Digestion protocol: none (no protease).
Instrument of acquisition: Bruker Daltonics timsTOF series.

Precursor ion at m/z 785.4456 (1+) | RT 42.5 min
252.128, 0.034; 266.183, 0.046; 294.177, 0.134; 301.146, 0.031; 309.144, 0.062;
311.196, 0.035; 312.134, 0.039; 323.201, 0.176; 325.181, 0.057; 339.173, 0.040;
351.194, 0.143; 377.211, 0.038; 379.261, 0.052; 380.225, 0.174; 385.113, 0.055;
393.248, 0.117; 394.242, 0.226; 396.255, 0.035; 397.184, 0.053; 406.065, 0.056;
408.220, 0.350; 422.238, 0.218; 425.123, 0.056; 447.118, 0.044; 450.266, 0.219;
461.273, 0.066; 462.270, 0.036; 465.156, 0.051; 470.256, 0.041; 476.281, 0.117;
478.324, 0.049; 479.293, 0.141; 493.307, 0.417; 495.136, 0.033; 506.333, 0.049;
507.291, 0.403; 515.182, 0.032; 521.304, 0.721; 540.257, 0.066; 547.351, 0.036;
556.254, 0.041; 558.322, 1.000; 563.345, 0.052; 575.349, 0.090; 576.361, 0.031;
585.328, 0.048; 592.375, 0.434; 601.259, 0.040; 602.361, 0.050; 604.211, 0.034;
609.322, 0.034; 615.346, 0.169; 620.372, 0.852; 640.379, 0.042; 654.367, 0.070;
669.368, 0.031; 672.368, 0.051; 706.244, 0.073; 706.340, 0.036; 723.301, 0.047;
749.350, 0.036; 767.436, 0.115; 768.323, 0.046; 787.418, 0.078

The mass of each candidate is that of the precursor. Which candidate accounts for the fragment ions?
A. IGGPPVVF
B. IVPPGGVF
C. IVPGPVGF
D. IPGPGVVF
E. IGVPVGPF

A, sequence IGGPPVVF.

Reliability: high
Explained peaks: 461.273: y(4) | 558.322: y(5) +P | 615.346: y(6) +G | 672.368: y(7) +G | 325.181: b(4) | 422.238: b(5) +P | 521.304: b(6) +V | 620.372: b(7) +V | 602.361: b(7)-H2O | 394.242: a(5) | 493.307: a(6) | 592.375: a(7) | 767.436: parent-H2O | 252.128: int GPP | 294.177: int PPV | 393.248: int PPVV | 462.270: y(4) iso1